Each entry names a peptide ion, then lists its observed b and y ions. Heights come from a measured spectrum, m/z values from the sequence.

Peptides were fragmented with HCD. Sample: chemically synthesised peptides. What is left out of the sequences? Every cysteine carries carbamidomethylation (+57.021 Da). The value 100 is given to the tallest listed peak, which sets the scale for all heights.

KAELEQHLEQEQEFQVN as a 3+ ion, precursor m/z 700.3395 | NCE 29
133.061	46	y1
200.139	5	b2
232.129	25	y2
360.188	2	y3
418.717	3	b7²⁺
539.780	4	b9²⁺
571.309	10	b5
603.809	14	b10²⁺
668.331	25	b11²⁺
732.360	36	b12²⁺
796.881	100	b13²⁺
836.426	6	b7
870.415	31	b14²⁺
934.445	29	b15²⁺
949.510	5	b8
983.979	5	b16²⁺
1078.553	8	b9

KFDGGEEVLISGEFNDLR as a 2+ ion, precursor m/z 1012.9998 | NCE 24
175.119	21	y1
276.171	13	b2
288.203	88	y2
391.198	43	b3
634.283	25	b6
664.341	12	y5
763.326	20	b7
850.405	36	y7
862.394	54	b8
937.437	100	y8
948.952	11	y17²⁺
975.478	51	b9
1050.521	51	y9
1088.562	50	b10
1163.605	53	y10
1175.594	14	b11
1262.674	16	y11
1391.717	9	y12

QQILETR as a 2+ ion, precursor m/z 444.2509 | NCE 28
175.119	8	y1
257.124	12	b2
259.650	3	y4²⁺
276.167	70	y2
316.192	7	y5²⁺
370.208	1	b3
405.209	65	y3
518.293	100	y4
631.377	83	y5
759.436	5	y6

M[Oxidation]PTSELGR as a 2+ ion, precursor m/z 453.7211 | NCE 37
175.119	35	y1
232.140	56	y2
245.095	26	b2
345.224	74	y3
346.143	1	b3
380.203	15	y7²⁺
474.267	38	y4
561.299	100	y5
662.347	93	y6
759.400	61	y7

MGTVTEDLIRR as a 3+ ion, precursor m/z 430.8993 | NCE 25
175.119	3	y1
189.069	4	b2
279.198	5	y4²⁺
290.117	2	b3
331.220	1	y2
336.711	2	y5²⁺
401.233	1	y6²⁺
451.756	16	y7²⁺
501.291	12	y8²⁺
551.814	26	y9²⁺
557.388	1	y4
580.325	100	y10²⁺
672.415	1	y5
902.505	1	y7

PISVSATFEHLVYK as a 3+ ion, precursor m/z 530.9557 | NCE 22
147.113	3	y1
211.144	17	b2
298.176	3	b3
310.176	3	y2
330.197	2	y5²⁺
394.719	1	y6²⁺
397.245	1	b4
409.245	1	y3
468.253	2	y7²⁺
484.277	1	b5
518.777	3	y8²⁺
522.329	2	y4
535.269	3	b10²⁺
554.295	2	y9²⁺
555.314	1	b6
591.811	4	b11²⁺
597.811	12	y10²⁺
641.346	4	b12²⁺
647.346	6	y11²⁺
656.361	1	b7
659.388	4	y5
690.862	100	y12²⁺
722.877	2	b13²⁺
747.404	15	y13²⁺
788.430	3	y6
935.499	3	y7
1036.546	2	y8
1107.583	1	y9
1194.615	2	y10

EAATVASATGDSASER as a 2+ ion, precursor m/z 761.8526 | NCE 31
175.119	5	y1
201.087	9	b2
272.124	10	b3
304.162	1	y2
373.172	10	b4
391.194	3	y3
462.231	2	y4
472.240	6	b5
543.277	3	b6
549.263	23	y5
630.309	1	b7
664.290	5	y6
721.311	24	y7
822.359	38	y8
893.396	28	y9
980.428	72	y10
1051.465	100	y11
1132.512	2	b13
1150.533	24	y12
1251.581	10	y13
1322.618	2	y14

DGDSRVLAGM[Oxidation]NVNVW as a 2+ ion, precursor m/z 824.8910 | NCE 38
173.056	13	b2
205.097	100	y1
288.083	14	b3
304.166	39	y2
372.188	3	b7²⁺
375.115	7	b4
407.706	6	b8²⁺
436.217	27	b9²⁺
509.735	24	b10²⁺
531.216	67	b5
566.756	8	b11²⁺
616.290	15	b12²⁺
630.284	42	b6
673.312	2	b13²⁺
722.846	2	b14²⁺
743.368	88	b7
814.405	83	b8
871.427	78	b9
1018.462	42	b10
1132.505	40	b11
1231.574	7	b12
1345.616	12	b13

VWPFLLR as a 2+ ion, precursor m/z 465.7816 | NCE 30
175.119	4	y1
274.681	1	y4²⁺
286.155	13	b2
288.203	1	y2
323.208	28	y5²⁺
401.287	8	y3
416.247	1	y6²⁺
548.355	10	y4
645.408	100	y5
831.488	1	y6